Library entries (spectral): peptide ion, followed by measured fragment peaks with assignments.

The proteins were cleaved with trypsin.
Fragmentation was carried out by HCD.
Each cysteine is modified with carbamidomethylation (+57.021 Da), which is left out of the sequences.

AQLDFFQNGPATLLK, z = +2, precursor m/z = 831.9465
picco 200.103 int. 100 (b2)
picco 1088.610 int. 44 (y10)
picco 699.441 int. 39 (y7)
picco 813.489 int. 32 (y8)
picco 924.516 int. 31 (y9-NH3)
picco 183.077 int. 30 (b2-NH3)
picco 1350.708 int. 29 (y12)
picco 1235.675 int. 26 (y11)
picco 1464.780 int. 25
picco 260.197 int. 24 (y2)
picco 941.548 int. 23 (y9)
picco 147.113 int. 22 (y1)
picco 1463.813 int. 21
picco 185.165 int. 19
picco 243.133 int. 19
picco 473.163 int. 18
picco 313.187 int. 18 (b3)
picco 642.417 int. 17 (y6)
picco 357.179 int. 17 (internal-QLD)
picco 229.118 int. 15 (internal-LD)
picco 233.164 int. 14
picco 186.123 int. 12
picco 376.188 int. 12 (internal-LDF)
picco 951.440 int. 12
picco 215.139 int. 11 (internal-TL)
picco 1047.610 int. 11
picco 1048.595 int. 11
picco 474.328 int. 11 (y4)
picco 159.092 int. 10
picco 572.239 int. 10
picco 342.203 int. 10
picco 428.214 int. 10 (b4)
picco 261.160 int. 10
picco 1076.509 int. 10
picco 530.264 int. 9
picco 251.150 int. 9
picco 302.149 int. 9
picco 166.050 int. 8
picco 213.159 int. 8
picco 968.506 int. 8
picco 373.283 int. 7 (y3)
picco 1333.663 int. 7 (y12-NH3)
picco 402.126 int. 7
picco 214.118 int. 7
picco 1026.484 int. 7
picco 1252.599 int. 7
picco 722.358 int. 6 (b6)
picco 588.274 int. 6
picco 201.123 int. 6 (internal-LD-CO)
picco 534.234 int. 4
picco 267.149 int. 4
picco 1446.770 int. 4 (y13-NH3)
picco 223.156 int. 4
picco 1218.649 int. 4 (y11-NH3)
picco 242.149 int. 4 (internal-QL)
picco 1075.505 int. 4
picco 260.106 int. 4
picco 575.280 int. 4 (b5)
picco 1534.682 int. 4
picco 263.103 int. 4 (internal-DF)
picco 1449.736 int. 4
picco 199.180 int. 4
picco 829.400 int. 4
picco 423.200 int. 4 (internal-FFQ)
Est. probability: 99%

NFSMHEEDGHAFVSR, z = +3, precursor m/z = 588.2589
picco 579.323 int. 100 (y5)
picco 234.123 int. 77 (a2)
picco 508.287 int. 66 (y4)
picco 642.790 int. 57 (y11^2+ iso1)
picco 1017.463 int. 43 (y9)
picco 642.291 int. 38 (y11^2+)
picco 1146.504 int. 35 (y10)
picco 751.333 int. 32 (y13^2+)
picco 773.395 int. 27 (y7)
picco 262.118 int. 22 (b2)
picco 267.108 int. 18 (internal-HE)
picco 888.438 int. 17 (y8)
picco 1047.388 int. 16 (b9)
picco 573.762 int. 16 (y10^2+)
picco 269.106 int. 15 (internal-MH)
picco 849.423 int. 15
picco 579.234 int. 14
picco 217.097 int. 9
picco 175.119 int. 9 (y1)
picco 185.164 int. 9
picco 358.695 int. 9 (y6^2+)
picco 579.797 int. 9
picco 716.378 int. 8 (y6)
picco 962.505 int. 8
picco 1018.482 int. 8
picco 331.139 int. 8 (b3-H2O)
picco 361.218 int. 8 (y3)
picco 338.128 int. 8 (internal-SMH-H2O)
picco 195.087 int. 8 (internal-GH)
picco 578.730 int. 7
picco 708.313 int. 7
picco 349.149 int. 7 (b3)
picco 245.092 int. 7 (b2-NH3)
picco 521.707 int. 7
picco 1030.359 int. 7 (b9-NH3)
picco 428.531 int. 7
picco 582.583 int. 7 (p-NH3^3+)
picco 511.188 int. 7
picco 485.186 int. 7
picco 553.901 int. 6
picco 147.112 int. 6
picco 1128.507 int. 6 (y10-H2O)
picco 369.686 int. 6
picco 576.916 int. 6
picco 990.350 int. 6 (b8)
picco 356.140 int. 5 (internal-SMH)
picco 584.213 int. 5 (b10-NH3^2+)
picco 262.148 int. 5 (y2)
picco 452.642 int. 5
picco 553.570 int. 5
picco 614.230 int. 5
picco 209.104 int. 5 (internal-HA)
picco 786.266 int. 5
picco 213.159 int. 5
picco 175.087 int. 5
picco 422.630 int. 5
picco 557.730 int. 5
picco 415.264 int. 4
picco 387.711 int. 4
picco 239.113 int. 4 (internal-HE-CO)
picco 545.274 int. 4
picco 412.245 int. 4
picco 158.092 int. 4 (y1-NH3)
picco 335.184 int. 4
Est. probability: 99%